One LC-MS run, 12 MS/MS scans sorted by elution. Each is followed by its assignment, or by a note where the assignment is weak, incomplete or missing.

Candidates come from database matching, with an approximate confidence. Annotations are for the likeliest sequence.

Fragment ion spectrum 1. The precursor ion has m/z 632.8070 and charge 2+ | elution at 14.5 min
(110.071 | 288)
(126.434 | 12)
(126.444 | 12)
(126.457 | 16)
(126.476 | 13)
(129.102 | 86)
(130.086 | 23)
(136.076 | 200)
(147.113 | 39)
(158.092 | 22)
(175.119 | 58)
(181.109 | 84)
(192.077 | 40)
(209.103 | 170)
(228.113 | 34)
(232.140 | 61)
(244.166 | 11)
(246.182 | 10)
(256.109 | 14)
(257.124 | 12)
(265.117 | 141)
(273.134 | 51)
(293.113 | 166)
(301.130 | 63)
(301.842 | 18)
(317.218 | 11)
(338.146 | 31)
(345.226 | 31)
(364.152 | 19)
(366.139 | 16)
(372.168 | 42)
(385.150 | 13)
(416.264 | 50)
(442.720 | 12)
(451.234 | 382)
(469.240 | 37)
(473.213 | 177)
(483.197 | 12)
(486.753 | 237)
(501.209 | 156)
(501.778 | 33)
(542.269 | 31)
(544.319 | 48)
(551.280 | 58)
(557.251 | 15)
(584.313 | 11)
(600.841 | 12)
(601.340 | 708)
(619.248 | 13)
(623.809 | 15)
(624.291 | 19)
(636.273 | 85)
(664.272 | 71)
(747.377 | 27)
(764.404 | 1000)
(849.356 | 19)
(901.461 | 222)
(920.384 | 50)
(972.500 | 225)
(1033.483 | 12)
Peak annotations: {"y1+ +R": 175.119, "y2+ +G": 232.140, "y3+ +L": 345.226, "y4+ +A": 416.264, "y5+ +Q": 544.319, "y6+ +G": 601.340, "y7+ +Y": 764.404, "y8+ +H": 901.461, "y8++": 451.234, "y9+ +A": 972.500, "y9++": 486.753, "y10++ +E": 551.280, "b2+ +YE": 293.113, "b3+ +A": 364.152, "b4+ +H": 501.209, "b5+ +Y": 664.272, "b7+ +GQ": 849.356, "b8+ +A": 920.384, "y1-NH3+": 158.092, "y6-NH3+": 584.313, "y7-NH3+": 747.377, "y8-NH3++": 442.720, "y10-H2O++": 542.269, "b4-H2O+": 483.197, "a2+": 265.117, "a4+": 473.213, "a5+": 636.273, "precursor-NH3++": 624.291, "internal AH-CO": 181.109, "internal AH": 209.103, "internal GQA": 257.124, "internal HY-CO": 273.134, "internal HY": 301.130, "internal EAH": 338.146, "internal AHY": 372.168, "H immonium": 110.071, "Y immonium": 136.076}
Candidate sequences: {"YEAHYGQALGR": "almost certain, 99%"}
Mass error: -0.1 ppm

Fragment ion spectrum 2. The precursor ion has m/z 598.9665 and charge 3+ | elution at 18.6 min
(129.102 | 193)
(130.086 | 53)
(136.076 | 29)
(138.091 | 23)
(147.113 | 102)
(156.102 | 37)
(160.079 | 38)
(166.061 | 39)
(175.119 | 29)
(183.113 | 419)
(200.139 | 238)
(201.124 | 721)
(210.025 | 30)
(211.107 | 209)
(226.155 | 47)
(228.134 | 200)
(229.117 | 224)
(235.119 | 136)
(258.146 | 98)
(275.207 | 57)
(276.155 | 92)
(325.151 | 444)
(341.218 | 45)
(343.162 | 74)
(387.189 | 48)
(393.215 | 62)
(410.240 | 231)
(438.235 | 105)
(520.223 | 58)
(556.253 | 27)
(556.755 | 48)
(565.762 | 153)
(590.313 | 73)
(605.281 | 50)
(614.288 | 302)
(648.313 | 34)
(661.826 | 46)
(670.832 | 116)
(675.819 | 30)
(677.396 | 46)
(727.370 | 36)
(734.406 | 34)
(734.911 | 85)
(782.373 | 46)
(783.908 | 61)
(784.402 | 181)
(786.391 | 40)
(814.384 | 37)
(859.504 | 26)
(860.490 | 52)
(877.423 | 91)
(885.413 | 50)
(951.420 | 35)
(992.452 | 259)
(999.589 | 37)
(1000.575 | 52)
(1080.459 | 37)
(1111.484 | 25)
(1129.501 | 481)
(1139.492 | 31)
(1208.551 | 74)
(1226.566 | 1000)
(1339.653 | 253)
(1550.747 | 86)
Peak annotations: {"y1+ +K": 147.113, "y2+ +Q[Deamidated]": 276.155, "y4+ +DE": 520.223, "y5+ +K": 648.313, "y7+ +TQ": 877.423, "y8+ +D": 992.452, "y9+ +H": 1129.501, "y10+ +P": 1226.566, "y11+ +L": 1339.653, "b2+ +EV": 229.117, "b3+ +N": 343.162, "y1-H2O+": 129.102, "y1-NH3+": 130.086, "y2-H2O+": 258.146, "y3-H2O+": 387.189, "y9-H2O+": 1111.484, "y9-H2O++": 556.253, "y9-NH3++": 556.755, "y10-H2O+": 1208.551, "y10-NH3++": 605.281, "y11-NH3++": 661.826, "b2-H2O+": 211.107, "b3-H2O+": 325.151, "b4-H2O+": 438.235, "b7-H2O++": 393.215, "a2+": 201.124, "internal NI-CO": 200.139, "internal NI": 228.134, "internal PH": 235.119, "internal NIL": 341.218}
Candidate sequences: {"EVNILPHDTQKDEQ[Deamidated]K": "almost certain, 99%"}
Mass error: -1.1 ppm

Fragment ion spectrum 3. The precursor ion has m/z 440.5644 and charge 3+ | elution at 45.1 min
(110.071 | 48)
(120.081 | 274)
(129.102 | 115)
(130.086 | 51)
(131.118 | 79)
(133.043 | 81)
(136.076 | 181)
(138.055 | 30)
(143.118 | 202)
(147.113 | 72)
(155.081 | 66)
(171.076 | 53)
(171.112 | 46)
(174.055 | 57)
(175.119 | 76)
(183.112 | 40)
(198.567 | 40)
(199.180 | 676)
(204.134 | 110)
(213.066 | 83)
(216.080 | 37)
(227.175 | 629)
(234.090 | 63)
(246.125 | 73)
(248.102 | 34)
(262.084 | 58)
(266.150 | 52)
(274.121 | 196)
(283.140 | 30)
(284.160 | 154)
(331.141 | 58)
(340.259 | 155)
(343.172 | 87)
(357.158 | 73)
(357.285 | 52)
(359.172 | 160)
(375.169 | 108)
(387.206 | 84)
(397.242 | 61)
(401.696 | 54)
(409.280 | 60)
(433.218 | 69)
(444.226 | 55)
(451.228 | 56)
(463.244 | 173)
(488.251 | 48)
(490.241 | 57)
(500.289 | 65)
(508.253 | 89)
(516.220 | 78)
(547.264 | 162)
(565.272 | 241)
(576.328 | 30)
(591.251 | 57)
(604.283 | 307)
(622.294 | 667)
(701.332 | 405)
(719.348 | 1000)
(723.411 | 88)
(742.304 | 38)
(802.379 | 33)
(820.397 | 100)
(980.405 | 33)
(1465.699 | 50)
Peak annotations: {"y1+ +K": 147.113, "y2+ +G": 204.134, "y4+ +GW[Trp->Kynurenin]": 451.228, "y5+ +G": 508.253, "y6+ +G": 565.272, "y6++": 283.140, "y7+ +G": 622.294, "y8+ +P": 719.348, "y9+ +T": 820.397, "y11++ +IC[Carbamidomethyl]": 547.264, "b2+ +II": 227.175, "b3+ +I": 340.259, "b4+ +C[Carbamidomethyl]": 500.289, "y1-H2O+": 129.102, "y1-NH3+": 130.086, "y4-H2O+": 433.218, "y9-H2O+": 802.379, "y9-H2O++": 401.696, "a2+": 199.180, "internal PG": 155.081, "internal C[Carbamidomethyl]T-CO": 234.090, "internal IC[Carbamidomethyl]-CO": 246.125, "internal GW[Trp->Kynurenin]": 248.102, "internal C[Carbamidomethyl]T": 262.084, "internal IC[Carbamidomethyl]": 274.121, "internal IC[Carbamidomethyl]T-H2O": 357.158, "internal IC[Carbamidomethyl]T": 375.169, "internal IIC[Carbamidomethyl]": 387.206, "internal IIC[Carbamidomethyl]T": 488.251, "internal PGGGGW[Trp->Kynurenin]": 516.220, "C(cam) immonium": 133.043}
Candidate sequences: {"IIIC[Carbamidomethyl]TPGGGGW[Trp->Kynurenin]GK": "highly likely, 90%"}
Mass error: +0.8 ppm

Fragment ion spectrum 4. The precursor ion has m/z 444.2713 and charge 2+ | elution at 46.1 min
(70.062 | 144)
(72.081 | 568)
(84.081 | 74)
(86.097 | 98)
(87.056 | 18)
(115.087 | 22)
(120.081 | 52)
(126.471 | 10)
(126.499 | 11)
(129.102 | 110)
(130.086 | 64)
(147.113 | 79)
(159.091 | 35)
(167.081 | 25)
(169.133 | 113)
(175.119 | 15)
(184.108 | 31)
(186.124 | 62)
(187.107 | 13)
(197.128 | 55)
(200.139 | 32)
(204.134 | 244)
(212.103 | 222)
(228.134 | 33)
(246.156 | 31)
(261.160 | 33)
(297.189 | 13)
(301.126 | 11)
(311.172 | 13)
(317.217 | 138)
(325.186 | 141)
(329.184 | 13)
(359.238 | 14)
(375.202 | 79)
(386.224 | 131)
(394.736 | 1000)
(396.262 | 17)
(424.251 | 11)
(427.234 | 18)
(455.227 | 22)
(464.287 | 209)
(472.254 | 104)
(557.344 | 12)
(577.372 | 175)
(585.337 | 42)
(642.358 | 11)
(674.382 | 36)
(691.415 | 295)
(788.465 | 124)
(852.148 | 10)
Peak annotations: {"y1+ +K": 147.113, "y2+ +G": 204.134, "y3+ +I": 317.217, "y4+ +F": 464.287, "y5+ +I": 577.372, "y6+ +N": 691.415, "y7+ +P": 788.465, "y7++": 394.736, "b2+ +VP": 197.128, "b3+ +N": 311.172, "b4+ +I": 424.251, "y1-H2O+": 129.102, "y1-NH3+": 130.086, "y2-H2O+": 186.124, "y2-NH3+": 187.107, "y6-NH3+": 674.382, "y7-NH3++": 386.224, "a2+": 169.133, "a4+": 396.262, "internal PN-CO": 184.108, "internal NI-CO": 200.139, "internal PN": 212.103, "internal NI": 228.134, "internal IF": 261.160, "internal PNI": 325.186, "internal NIF": 375.202, "internal PNIF": 472.254, "internal PNIFI": 585.337, "internal PNIFIG": 642.358, "V immonium": 72.081, "K-NH3 immonium": 84.081, "L/I immonium": 86.097, "N immonium": 87.056, "F immonium": 120.081}
Candidate sequences: {"VPNIFIGK": "almost certain, 99%"}
Mass error: +0.5 ppm

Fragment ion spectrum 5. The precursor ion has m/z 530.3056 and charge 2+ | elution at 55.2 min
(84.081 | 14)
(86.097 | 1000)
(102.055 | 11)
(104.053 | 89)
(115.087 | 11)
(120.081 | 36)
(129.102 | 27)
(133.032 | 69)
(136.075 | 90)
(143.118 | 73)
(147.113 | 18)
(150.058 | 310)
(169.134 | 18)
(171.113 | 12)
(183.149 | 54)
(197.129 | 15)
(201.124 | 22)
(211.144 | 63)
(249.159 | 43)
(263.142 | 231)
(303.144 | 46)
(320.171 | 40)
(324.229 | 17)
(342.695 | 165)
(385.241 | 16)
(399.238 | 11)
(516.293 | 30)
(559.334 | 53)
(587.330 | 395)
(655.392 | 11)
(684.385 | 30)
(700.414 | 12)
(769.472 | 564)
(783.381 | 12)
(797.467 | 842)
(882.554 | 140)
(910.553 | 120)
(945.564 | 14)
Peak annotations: {"y1+ +M": 150.058, "y2+ +I": 263.142, "b2+ +YR": 320.171, "b4+ +PV": 516.293, "b5+ +A": 587.330, "b6+ +P": 684.385, "b6++": 342.695, "b7+ +I": 797.467, "b7++": 399.238, "b8+ +I": 910.553, "b2-NH3+": 303.144, "a5+": 559.334, "a7+": 769.472, "a8+": 882.554, "internal VA-CO": 143.118, "internal PV-CO": 169.134, "internal VA": 171.113, "internal PI-CO": 183.149, "internal PV": 197.129, "internal PI": 211.144, "internal PII": 324.229, "L/I immonium": 86.097, "M immonium": 104.053, "Y immonium": 136.075}
Candidate sequences: {"YRPVAPIIM": "almost certain, 99%"}
Mass error: +1.9 ppm

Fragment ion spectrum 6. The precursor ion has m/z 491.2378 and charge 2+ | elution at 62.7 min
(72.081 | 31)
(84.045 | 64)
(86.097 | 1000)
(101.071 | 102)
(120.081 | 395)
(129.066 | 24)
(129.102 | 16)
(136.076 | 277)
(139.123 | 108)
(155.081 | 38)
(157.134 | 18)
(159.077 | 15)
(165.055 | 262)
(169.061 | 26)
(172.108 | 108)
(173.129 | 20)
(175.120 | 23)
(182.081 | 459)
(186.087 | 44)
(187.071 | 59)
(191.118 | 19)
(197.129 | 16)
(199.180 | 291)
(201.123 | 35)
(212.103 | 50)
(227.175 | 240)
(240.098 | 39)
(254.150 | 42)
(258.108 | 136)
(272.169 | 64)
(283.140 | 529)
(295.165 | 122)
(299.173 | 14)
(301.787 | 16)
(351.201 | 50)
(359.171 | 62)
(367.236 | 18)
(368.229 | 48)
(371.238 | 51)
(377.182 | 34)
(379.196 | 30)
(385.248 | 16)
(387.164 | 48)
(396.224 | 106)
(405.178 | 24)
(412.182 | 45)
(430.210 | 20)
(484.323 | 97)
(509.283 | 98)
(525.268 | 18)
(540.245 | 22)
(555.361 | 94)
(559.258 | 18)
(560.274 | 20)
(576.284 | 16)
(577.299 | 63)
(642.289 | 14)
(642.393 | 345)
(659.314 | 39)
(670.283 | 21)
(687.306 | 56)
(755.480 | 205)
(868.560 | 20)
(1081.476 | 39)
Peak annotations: {"y1+ +Y": 182.081, "y2+ +L": 295.165, "y5+ +PGQ": 577.299, "b2+ +EG": 187.071, "b3+ +A": 258.108, "b4+ +F": 405.178, "b6+ +PG": 559.258, "b7+ +Q": 687.306, "y5-NH3+": 560.274, "b2-H2O+": 169.061, "b3-H2O+": 240.098, "b4-H2O+": 387.164, "b7-NH3+": 670.283, "a2+": 159.077, "a4+": 377.182, "a7+": 659.314, "internal GA": 129.066, "internal PG": 155.081, "internal GQ": 186.087, "internal PGQ": 283.140, "internal GQL": 299.173, "internal PGQL": 396.224, "internal FPGQ": 430.210, "E-H2O immonium": 84.045, "L/I immonium": 86.097, "Q immonium": 101.071, "F immonium": 120.081, "Y immonium": 136.076}
Candidate sequences: {"EGAFPGQLY": "almost certain, 99%"}
Mass error: +0.7 ppm

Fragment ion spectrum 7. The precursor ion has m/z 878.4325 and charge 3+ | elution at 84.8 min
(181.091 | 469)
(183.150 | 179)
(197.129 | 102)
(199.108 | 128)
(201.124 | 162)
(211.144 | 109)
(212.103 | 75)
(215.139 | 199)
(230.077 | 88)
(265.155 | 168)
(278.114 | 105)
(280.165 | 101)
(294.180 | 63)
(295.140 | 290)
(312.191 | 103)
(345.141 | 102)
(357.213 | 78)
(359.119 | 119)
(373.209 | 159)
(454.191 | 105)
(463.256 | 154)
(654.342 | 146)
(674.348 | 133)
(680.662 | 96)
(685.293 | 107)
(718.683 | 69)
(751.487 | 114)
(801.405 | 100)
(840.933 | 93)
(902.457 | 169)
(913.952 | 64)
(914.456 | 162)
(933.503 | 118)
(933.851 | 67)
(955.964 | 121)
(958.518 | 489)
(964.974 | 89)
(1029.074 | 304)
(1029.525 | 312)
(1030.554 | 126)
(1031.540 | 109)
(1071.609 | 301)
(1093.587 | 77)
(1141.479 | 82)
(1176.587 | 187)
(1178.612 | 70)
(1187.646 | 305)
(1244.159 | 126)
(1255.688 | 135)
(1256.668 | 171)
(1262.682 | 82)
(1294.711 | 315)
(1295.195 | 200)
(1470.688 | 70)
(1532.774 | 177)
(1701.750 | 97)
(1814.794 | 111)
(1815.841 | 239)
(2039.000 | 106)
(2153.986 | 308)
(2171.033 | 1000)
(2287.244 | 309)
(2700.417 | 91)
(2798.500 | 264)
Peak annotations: {"y2+ +VF": 265.155, "y4+ +PT": 463.256, "b3+ +DLK": 357.213, "b6+ +PEA": 654.342, "b7+ +F": 801.405, "b8+ +T": 902.457, "b9+ +K": 1030.554, "b13+": 1532.774, "b15++ +FM[Oxidation]": 913.952, "b18+ +TEN": 2171.033, "y15-NH3+": 1815.841, "b16-NH3++": 955.964, "b17-H2O+": 2039.000, "b18-NH3+": 2153.986, "a2+": 201.124, "internal TEN": 345.141, "internal PEAFTK": 674.348}
Candidate sequences: {"DLKPEAFTKPYLEFM[Oxidation]TENPTVF": "highly likely, 90%"}
Mass error: -0.5 ppm

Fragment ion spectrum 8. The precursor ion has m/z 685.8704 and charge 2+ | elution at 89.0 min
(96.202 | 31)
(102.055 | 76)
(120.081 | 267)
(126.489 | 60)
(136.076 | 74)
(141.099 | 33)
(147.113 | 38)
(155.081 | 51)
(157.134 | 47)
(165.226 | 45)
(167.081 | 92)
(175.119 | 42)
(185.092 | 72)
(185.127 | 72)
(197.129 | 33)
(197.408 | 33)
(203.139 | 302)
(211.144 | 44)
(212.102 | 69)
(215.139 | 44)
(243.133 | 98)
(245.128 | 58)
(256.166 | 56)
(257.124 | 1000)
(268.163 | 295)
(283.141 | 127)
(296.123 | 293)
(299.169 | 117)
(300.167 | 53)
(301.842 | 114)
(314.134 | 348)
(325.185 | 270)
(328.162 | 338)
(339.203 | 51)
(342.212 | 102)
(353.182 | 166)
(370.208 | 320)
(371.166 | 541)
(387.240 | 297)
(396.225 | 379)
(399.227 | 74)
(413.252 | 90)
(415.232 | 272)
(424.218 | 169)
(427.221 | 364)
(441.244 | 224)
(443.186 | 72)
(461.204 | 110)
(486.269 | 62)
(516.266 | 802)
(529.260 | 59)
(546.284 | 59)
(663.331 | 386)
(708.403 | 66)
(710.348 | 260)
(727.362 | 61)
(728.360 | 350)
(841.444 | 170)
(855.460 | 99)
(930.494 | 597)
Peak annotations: {"y2+ +LA": 203.139, "y5+ +PSE": 516.266, "y6+ +F": 663.331, "y9+ +PGL": 930.494, "b3+ +ANA": 257.124, "b4+ +L": 370.208, "b5+ +A": 441.244, "b8+ +PGL": 708.403, "y2-H2O+": 185.127, "b4-NH3+": 353.182, "b5-NH3+": 424.218, "a4+": 342.212, "a5+": 413.252, "internal PG": 155.081, "internal PS-H2O": 167.081, "internal PS": 185.092, "internal EL-CO": 215.139, "internal EL": 243.133, "internal FP": 245.128, "internal ALA": 256.166, "internal PGL": 268.163, "internal PSE-H2O": 296.123, "internal NAL": 299.169, "internal PSE": 314.134, "internal LAPG": 339.203, "internal PGLF": 415.232, "internal PSEL": 427.221, "internal FPSE": 461.204, "E immonium": 102.055, "F immonium": 120.081}
Candidate sequences: {"ANALAPGLFPSELA": "highly likely, 90%"}
Mass error: +1.5 ppm

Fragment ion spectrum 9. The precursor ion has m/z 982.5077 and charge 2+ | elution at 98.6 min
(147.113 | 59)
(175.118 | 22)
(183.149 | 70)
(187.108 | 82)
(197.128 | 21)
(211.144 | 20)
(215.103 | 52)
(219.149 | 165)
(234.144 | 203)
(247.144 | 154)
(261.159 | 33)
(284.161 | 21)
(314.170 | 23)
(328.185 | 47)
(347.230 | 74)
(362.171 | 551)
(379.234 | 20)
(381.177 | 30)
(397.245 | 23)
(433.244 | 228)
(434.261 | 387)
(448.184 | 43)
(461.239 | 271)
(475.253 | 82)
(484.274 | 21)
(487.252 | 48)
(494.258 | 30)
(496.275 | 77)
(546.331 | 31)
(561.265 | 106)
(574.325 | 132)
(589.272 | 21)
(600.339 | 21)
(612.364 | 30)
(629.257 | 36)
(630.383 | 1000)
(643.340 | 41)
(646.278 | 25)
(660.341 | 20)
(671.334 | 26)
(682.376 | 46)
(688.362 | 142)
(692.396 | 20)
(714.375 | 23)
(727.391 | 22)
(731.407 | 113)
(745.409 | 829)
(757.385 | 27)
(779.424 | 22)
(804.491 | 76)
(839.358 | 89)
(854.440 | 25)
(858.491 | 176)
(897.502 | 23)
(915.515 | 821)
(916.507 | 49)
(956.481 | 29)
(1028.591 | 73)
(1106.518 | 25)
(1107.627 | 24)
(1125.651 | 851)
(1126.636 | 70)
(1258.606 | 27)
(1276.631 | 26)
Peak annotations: {"y1+ +K": 147.113, "y2+ +S": 234.144, "y3+ +L": 347.230, "y4+ +S": 434.261, "y6+ +PV": 630.383, "y7+ +D": 745.409, "y8+ +I": 858.491, "y9+ +G": 915.515, "y10+ +I": 1028.591, "y11+ +P": 1125.651, "b2+ +FV": 247.144, "b3+ +D": 362.171, "b4+ +V": 461.239, "b5+ +I": 574.325, "b6+ +N": 688.362, "b7+ +C[Trioxidation]": 839.358, "b10+ +PIG": 1106.518, "y7-H2O+": 727.391, "y9-H2O+": 897.502, "b6-NH3+": 671.334, "a2+": 219.149, "a4+": 433.244, "a5+": 546.331, "internal PI-CO": 183.149, "internal VS": 187.108, "internal PV": 197.128, "internal PI": 211.144, "internal VD": 215.103, "internal PVS": 284.161, "internal VDV": 314.170, "internal DVI": 328.185, "internal PVSL": 397.245, "internal PVSLS": 484.274, "internal PIGID": 496.275}
Candidate sequences: {"FVDVINC[Trioxidation]PIGIDPVSLSK": "highly likely, 90%"}
Mass error: +1.8 ppm

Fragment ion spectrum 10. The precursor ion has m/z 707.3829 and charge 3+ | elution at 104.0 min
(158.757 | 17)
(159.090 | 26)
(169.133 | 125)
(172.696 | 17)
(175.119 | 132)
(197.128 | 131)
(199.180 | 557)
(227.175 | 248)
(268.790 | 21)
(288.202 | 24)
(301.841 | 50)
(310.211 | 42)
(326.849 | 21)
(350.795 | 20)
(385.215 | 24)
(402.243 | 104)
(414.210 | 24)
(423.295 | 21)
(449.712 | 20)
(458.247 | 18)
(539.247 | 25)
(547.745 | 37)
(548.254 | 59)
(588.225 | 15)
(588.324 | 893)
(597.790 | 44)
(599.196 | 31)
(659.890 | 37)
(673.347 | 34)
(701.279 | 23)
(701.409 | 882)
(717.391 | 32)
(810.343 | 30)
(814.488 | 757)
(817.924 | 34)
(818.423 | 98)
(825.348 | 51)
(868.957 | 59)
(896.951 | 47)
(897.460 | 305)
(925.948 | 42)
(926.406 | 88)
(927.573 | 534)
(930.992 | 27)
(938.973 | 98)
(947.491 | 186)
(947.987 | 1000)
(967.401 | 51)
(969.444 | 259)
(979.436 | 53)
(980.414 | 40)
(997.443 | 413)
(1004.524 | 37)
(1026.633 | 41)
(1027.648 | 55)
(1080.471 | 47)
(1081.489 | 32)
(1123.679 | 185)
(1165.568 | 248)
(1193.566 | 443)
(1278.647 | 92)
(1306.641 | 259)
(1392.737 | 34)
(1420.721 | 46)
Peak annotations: {"y1+ +R": 175.119, "y2+ +L": 288.202, "y3+ +N": 402.243, "y4+ +W": 588.324, "y5+ +L": 701.409, "y6+ +L": 814.488, "y7+ +I": 927.573, "y8+ +V": 1026.633, "y9+ +P": 1123.679, "y14++": 817.924, "y16++ +GT": 896.951, "y17++ +T": 947.491, "b2+ +LL": 227.175, "b8+": 825.348, "b9+ +T": 926.406, "b10+ +A": 997.443, "b12+ +PV": 1193.566, "b13+ +I": 1306.641, "y3-NH3+": 385.215, "y17-NH3++": 938.973, "b3-H2O+": 310.211, "b10-H2O+": 979.436, "a2+": 199.180, "a10+": 969.444, "a12+": 1165.568, "a13+": 1278.647, "internal PV-CO": 169.133, "internal PV": 197.128, "internal LWN": 414.210, "internal PVIL": 423.295, "W immonium": 159.090}
Candidate sequences: {"LLTGTSDDTAPVILLWNLR + a sodium ion in place of a proton (+21.982 Da) (site open)": "highly likely, 90%"}

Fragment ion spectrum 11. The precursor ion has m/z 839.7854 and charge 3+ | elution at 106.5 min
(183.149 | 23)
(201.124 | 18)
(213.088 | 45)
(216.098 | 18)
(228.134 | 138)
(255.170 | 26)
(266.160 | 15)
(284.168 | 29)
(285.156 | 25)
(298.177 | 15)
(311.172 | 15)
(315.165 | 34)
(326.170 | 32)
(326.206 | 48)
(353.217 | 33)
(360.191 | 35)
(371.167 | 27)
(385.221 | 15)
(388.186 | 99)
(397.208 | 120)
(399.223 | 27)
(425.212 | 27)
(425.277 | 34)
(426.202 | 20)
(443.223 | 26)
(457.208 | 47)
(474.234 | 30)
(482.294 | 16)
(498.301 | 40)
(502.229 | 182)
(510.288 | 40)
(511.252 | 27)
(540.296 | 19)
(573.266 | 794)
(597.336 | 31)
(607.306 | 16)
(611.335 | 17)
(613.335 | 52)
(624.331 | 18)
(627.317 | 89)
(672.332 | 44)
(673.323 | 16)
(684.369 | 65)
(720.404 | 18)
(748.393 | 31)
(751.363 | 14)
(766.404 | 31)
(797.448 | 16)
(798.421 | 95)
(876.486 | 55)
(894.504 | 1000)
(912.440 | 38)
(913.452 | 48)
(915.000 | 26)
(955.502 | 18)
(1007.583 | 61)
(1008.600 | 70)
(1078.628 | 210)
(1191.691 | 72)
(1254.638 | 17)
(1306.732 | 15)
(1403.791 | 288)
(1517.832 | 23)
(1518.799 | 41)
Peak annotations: {"y2+ +HK": 284.168, "y3+ +T": 385.221, "y4+ +L": 498.301, "y5+ +D": 613.335, "y6+ +A": 684.369, "y7+ +L": 797.448, "y7++": 399.223, "y8+ +P": 894.504, "y9+ +I": 1007.583, "y10+ +A": 1078.628, "y11+ +I": 1191.691, "y12+ +D": 1306.732, "y13+ +P": 1403.791, "y14+ +N": 1517.832, "b3+ +[Glu->pyro-Glu]-EYL": 388.186, "b4+ +N": 502.229, "b5+ +A": 573.266, "b6+ +V": 672.332, "y2-H2O+": 266.160, "y8-H2O+": 876.486, "y17-NH3++": 915.000, "a3+": 360.191, "a4+": 474.234, "internal SL": 201.124, "internal PD": 213.088, "internal QS": 216.098, "internal LN": 228.134, "internal NAV": 285.156, "internal VQS": 315.165, "internal PDI": 326.170, "internal PDIA": 397.208, "internal QSLN": 443.223, "internal PDIAI": 510.288, "internal PLADLT": 611.335}
Candidate sequences: {"[Glu->pyro-Glu]-EYLNAVQSLNPDIAIPLADLTHK": "more likely than not, 75%"}

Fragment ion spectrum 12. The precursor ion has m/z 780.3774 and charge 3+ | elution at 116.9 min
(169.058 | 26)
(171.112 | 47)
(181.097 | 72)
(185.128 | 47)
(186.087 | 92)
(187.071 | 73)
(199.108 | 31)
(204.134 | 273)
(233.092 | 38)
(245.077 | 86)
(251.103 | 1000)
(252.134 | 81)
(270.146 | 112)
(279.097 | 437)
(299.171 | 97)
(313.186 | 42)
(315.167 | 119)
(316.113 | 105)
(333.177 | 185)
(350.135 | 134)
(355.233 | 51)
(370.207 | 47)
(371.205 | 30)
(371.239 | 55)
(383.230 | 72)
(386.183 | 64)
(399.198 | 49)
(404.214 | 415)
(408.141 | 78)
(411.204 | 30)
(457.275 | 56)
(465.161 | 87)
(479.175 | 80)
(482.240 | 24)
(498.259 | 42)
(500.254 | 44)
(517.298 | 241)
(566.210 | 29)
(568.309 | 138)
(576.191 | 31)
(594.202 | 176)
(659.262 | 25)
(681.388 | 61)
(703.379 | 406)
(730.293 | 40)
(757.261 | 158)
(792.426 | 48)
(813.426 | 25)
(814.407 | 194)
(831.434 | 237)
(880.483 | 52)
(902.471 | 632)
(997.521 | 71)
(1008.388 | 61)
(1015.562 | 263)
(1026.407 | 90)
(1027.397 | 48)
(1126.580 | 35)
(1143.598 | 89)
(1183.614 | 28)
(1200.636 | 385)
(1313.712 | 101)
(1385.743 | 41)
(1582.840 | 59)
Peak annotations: {"y2+ +GK": 204.134, "y3+ +E": 333.177, "y4+ +A": 404.214, "y5+ +L": 517.298, "y6+ +W": 703.379, "y7+ +Q": 831.434, "y8+ +A": 902.471, "y9+ +L": 1015.562, "y10+ +Q": 1143.598, "y11+ +G": 1200.636, "y12+ +L": 1313.712, "y15+ +PTA": 1582.840, "b2+ +DY": 279.097, "b3+ +A": 350.135, "b4+ +D": 465.161, "b5+ +E": 594.202, "b6+ +Y": 757.261, "b9+ +PTA": 1026.407, "y3-H2O+": 315.167, "y7-H2O+": 813.426, "y7-NH3+": 814.407, "y10-NH3+": 1126.580, "y11-NH3+": 1183.614, "b5-H2O+": 576.191, "b9-H2O+": 1008.388, "a2+": 251.103, "a5+": 566.210, "internal LG": 171.112, "internal PT-H2O": 181.097, "internal AL": 185.128, "internal GQ": 186.087, "internal AD": 187.071, "internal PT": 199.108, "internal DE": 245.077, "internal PTA-H2O": 252.134, "internal PTA": 270.146, "internal LGQ": 299.171, "internal QLA": 313.186, "internal ADE": 316.113, "internal ALGQ": 370.207, "internal WLA": 371.205, "internal PTAL": 383.230, "internal AQW": 386.183, "internal DEY": 408.141, "internal YADE": 479.175, "internal PTALGQ": 568.309}
Candidate sequences: {"DYADEYPTALGQLAQWLAEGK": "almost certain, 99%"}
Mass error: -0.6 ppm

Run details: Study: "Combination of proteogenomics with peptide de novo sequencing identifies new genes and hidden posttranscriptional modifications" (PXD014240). Sampled organism(s): Sordaria macrospora. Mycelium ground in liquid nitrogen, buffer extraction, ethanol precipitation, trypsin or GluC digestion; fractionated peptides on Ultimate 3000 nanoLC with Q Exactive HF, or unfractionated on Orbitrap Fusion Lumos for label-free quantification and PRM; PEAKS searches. Experimental condition: strain: R19027 (wild type); genotype: wild type; genome: PRJNA391581; material: mycelium; time: 7 days; medium: BMM liquid medium; method: trypsin digestion, pH 8. The proteins underwent trypsin digestion.